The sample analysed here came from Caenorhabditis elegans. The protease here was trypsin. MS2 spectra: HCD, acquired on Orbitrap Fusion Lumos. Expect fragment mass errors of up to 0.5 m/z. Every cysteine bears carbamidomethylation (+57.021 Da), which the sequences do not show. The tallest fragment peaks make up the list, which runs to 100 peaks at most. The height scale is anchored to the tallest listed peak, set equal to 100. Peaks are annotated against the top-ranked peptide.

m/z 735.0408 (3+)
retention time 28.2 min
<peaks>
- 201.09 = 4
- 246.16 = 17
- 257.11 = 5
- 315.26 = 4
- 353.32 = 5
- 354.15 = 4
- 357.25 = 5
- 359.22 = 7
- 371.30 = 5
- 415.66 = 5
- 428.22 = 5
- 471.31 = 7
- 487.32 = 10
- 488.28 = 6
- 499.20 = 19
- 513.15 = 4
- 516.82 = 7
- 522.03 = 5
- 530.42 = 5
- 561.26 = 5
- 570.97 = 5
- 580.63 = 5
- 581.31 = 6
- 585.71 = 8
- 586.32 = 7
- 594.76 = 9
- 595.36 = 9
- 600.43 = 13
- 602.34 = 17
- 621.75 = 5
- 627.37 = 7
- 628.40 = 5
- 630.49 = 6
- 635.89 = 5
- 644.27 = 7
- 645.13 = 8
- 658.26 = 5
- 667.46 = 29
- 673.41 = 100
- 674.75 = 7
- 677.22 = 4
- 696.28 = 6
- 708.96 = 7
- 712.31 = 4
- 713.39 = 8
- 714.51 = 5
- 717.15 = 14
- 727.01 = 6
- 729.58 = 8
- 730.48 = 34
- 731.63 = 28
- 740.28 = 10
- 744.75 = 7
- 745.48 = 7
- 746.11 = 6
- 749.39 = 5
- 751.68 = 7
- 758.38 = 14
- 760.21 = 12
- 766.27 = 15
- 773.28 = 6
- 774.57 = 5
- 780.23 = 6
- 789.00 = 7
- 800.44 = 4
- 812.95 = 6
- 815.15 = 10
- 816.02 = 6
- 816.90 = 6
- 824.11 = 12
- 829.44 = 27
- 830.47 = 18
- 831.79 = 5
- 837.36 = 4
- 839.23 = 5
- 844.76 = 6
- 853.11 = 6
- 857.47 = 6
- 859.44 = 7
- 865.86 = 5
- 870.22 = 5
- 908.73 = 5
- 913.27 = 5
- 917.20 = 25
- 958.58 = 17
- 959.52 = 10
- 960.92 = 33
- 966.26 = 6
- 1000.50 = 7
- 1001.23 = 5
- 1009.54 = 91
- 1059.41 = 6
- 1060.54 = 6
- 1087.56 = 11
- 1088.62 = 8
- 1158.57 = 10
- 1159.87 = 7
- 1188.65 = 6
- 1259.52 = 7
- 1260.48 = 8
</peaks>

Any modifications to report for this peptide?
Modifications to report: none.

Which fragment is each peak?
y2 = 246.16, y3 = 359.22, y4 = 487.32, y5 = 602.34, y6 = 730.48, y7 = 829.44, y8 = 958.58, y9 = 1087.56, y10 = 1158.57, y11^2 = 630.49, y13^2 = 760.21, y14^2 = 824.11, y15^2 = 917.20, y16^2 = 960.92, y17^3 = 673.41, b4 = 371.30, y6-NH3 = 713.39, y14-H2O^2 = 815.15, y6-NH3+i = 714.51, y7+i = 830.47, y8+i = 959.52, y9+i = 1088.62

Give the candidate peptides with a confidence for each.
{"SVPSWQKMTAEEVQDQIVK": "very strong"}

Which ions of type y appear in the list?
y2, y3, y4, y5, y6, y7, y8, y9, y10, y11, y13, y14, y15, y16 and y17.